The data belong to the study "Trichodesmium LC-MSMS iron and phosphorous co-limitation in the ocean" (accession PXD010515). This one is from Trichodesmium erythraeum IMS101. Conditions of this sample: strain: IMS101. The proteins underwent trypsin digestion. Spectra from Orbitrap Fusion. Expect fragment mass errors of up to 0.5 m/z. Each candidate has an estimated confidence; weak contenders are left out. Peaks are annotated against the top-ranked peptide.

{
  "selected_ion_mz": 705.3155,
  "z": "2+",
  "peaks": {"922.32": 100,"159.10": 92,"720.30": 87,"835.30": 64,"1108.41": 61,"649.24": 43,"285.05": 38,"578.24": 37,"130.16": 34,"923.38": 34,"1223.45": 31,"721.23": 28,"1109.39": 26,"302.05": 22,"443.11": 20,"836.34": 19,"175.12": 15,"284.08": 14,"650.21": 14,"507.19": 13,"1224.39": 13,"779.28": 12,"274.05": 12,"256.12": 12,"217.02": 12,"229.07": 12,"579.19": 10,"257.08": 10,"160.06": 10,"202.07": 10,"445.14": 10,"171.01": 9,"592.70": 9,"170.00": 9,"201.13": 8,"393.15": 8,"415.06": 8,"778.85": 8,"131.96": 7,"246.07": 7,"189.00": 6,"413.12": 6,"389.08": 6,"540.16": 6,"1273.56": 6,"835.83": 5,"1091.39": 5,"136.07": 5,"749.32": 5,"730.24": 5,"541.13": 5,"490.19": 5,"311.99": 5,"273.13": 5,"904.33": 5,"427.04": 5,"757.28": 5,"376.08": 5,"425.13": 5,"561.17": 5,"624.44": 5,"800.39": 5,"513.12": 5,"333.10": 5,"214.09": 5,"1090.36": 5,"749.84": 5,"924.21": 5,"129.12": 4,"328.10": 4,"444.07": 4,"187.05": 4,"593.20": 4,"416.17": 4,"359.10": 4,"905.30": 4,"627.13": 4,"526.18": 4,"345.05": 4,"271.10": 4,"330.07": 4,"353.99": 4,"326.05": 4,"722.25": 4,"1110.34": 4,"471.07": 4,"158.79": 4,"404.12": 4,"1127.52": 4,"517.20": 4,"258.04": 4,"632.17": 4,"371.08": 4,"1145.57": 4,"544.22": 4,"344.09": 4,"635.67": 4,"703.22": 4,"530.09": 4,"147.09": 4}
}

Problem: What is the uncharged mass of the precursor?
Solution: (m/z − 1.00728) × 2 = 1408.616 Da.

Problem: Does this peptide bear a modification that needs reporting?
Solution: No, there is none to report.

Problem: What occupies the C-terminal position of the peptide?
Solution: R, arginine.

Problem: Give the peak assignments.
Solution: 175.12 [y1+], 246.07 [y2+], 393.15 [y3+], 507.19 [y4+], 578.24 [y5+], 649.24 [y6+], 720.30 [y7+], 835.30 [y8+], 922.32 [y9+], 1108.41 [y10+], 1223.45 [y11+], 302.05 [b2+], 229.07 [y2-NH3+], 376.08 [y3-NH3+], 490.19 [y4-NH3+], 561.17 [y5-NH3+], 904.33 [y9-H2O+], 1090.36 [y10-H2O+], 1091.39 [y10-NH3+], 284.08 [b2-H2O+], 274.05 [a2+], 579.19 [y5+ isotope], 650.21 [y6+ isotope], 721.23 [y7+ isotope], 923.38 [y9+ isotope], 1109.39 [y10+ isotope], 1224.39 [y11+ isotope]

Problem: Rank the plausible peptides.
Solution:
  WDWSDAAANFAR | 99%